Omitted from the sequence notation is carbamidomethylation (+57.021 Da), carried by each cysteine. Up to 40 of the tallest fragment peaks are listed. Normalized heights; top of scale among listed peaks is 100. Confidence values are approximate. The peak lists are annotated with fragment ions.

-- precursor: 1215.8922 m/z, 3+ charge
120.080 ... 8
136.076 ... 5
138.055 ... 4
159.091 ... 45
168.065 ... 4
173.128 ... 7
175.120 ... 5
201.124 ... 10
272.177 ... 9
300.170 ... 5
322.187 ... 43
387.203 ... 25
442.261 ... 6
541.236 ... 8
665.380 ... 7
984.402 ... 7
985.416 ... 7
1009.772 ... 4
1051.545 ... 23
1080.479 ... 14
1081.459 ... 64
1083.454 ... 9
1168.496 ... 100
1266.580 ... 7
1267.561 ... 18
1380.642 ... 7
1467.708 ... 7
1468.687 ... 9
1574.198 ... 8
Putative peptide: unidentified
Neutral mass: 3644.655 Da

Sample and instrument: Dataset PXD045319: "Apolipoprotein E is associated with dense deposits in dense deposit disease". Sample: Homo sapiens. Protease for the digest: trypsin.